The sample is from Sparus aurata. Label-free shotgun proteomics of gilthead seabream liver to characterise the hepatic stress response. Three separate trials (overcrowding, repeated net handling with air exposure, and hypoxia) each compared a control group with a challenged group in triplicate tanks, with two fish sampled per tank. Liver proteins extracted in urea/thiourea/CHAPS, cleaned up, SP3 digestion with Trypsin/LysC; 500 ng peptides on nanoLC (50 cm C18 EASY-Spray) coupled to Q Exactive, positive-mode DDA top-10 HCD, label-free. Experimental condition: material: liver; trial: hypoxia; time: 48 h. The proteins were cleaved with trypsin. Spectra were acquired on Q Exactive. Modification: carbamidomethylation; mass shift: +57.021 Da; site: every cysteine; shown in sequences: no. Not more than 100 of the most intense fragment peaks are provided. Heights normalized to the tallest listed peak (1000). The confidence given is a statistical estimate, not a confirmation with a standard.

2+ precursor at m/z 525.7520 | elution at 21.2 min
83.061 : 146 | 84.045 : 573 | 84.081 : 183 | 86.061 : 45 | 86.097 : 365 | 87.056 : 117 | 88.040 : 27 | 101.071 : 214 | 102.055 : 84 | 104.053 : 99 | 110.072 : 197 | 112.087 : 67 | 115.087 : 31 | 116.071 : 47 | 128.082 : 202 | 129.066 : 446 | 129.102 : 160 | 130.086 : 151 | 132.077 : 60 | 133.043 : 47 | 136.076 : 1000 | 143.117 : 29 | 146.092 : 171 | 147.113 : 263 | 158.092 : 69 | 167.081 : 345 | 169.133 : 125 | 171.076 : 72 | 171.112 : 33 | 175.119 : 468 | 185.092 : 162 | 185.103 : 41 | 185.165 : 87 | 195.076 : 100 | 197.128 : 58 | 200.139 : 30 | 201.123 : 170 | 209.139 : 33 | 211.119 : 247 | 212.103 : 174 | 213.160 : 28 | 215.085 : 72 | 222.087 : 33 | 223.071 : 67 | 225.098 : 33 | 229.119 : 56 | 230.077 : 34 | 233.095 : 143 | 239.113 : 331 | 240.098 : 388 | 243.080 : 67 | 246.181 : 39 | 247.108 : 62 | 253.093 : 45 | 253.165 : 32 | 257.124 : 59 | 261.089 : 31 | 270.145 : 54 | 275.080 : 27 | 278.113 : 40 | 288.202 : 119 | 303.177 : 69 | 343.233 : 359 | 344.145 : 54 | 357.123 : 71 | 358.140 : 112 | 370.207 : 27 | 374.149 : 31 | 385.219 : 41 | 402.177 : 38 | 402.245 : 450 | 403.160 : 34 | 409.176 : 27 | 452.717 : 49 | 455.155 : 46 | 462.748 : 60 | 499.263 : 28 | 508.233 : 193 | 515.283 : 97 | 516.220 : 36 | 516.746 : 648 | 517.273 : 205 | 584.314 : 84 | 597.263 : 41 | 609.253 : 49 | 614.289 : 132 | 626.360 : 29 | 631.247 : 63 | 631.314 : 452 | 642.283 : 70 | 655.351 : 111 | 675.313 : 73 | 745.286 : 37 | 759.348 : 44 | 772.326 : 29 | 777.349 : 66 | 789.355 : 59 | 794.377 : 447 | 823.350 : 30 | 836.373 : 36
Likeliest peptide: QQYNDNIR
ID confidence: 99%
Chemical formula: C43H67N15O16
Monoisotopic mass: 1049.4890 Da
Precursor error: +0.4 ppm
Share of listed intensity explained: 50%
Bonds covered: 6 of 7
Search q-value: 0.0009
Protein: Urocanate hydratase (UROC1, A0A671W113)
Location: 523-530
Protein's organism: Sparus aurata
Neutral mass: 1049.489 Da
Ion assignments: 175.119 = y1, 288.202 = y2, 402.245 = y3, 517.273 = y4, 631.314 = y5, 794.377 = y6, 257.124 = b2, 158.092 = y1-NH3, 385.219 = y3-NH3, 499.263 = y4-H2O, 614.289 = y5-NH3, 777.349 = y6-NH3, 452.717 = y7-H2O(2+), 239.113 = b2-H2O, 240.098 = b2-NH3, 402.177 = b3-H2O, 403.160 = b3-NH3, 516.220 = b4-H2O, 631.247 = b5-H2O, 745.286 = b6-H2O, 101.071 = a1, 516.746 = prec-H2O(2+), 230.077 = internal-ND, 278.113 = internal-YN, 84.045 = imm Q-NH3, 86.097 = imm L/I, 87.056 = imm N, 88.040 = imm D, 112.087 = imm R-NH3, 136.076 = imm Y